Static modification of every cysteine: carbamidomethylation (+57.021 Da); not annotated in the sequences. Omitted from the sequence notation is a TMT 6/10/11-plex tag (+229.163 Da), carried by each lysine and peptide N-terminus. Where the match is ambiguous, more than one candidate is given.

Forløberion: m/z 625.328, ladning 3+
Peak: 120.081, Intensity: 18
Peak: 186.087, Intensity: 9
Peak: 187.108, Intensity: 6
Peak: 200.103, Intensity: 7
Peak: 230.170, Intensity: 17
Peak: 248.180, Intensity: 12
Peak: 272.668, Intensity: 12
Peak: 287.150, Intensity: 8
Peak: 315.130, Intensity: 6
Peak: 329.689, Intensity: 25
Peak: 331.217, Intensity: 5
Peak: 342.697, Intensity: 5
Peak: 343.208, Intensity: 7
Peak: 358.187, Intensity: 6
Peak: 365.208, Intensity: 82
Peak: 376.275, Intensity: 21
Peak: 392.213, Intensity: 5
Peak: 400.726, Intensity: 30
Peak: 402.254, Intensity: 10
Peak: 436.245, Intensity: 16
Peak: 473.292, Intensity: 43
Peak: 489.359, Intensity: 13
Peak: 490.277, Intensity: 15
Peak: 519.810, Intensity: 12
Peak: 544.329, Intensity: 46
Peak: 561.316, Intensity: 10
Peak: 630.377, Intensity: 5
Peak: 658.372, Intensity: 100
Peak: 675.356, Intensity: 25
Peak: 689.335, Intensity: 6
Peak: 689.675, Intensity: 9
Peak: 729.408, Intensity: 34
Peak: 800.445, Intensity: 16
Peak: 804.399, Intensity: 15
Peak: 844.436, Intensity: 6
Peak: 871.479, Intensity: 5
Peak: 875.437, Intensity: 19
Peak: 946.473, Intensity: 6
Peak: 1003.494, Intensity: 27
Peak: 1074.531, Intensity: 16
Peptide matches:
1. TAAANAAAGAAENAFRAP (prob. 99%)
Backbone bonds with an ion: 16 of 17 | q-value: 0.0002 | Protein's organism: Homo sapiens | Stretches of unproven order: A17-P18
Assignments: 187.108 = y2; 343.208 = y3; 490.277 = y4; 561.316 = y5; 675.356 = y6; 804.399 = y7; 875.437 = y8; 946.473 = y9; 1003.494 = y10; 1074.531 = y11; 331.217 = b1; 402.254 = b2; 473.292 = b3; 544.329 = b4; 658.372 = b5; 729.408 = b6; 800.445 = b7; 871.479 = b8; 844.436 = b16++; 630.377 = a5; 186.087 = int. AN; 200.103 = int. AAG; 315.130 = int. AEN; 120.081 = immonium F; 230.170 = intact tag

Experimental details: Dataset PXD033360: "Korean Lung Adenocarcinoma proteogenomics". The biological material was derived from Homo sapiens. Sample conditions: material: lung tissue; clinical group: never-smoker lung adenocarcinoma without EGFR or ALK alteration; extract: tryptic peptides, high-pH reversed-phase fraction, global proteome; fraction: 13. Peptides were produced with trypsin as the protease. Mass spectrometer: Q Exactive. Fragmentation method: HCD.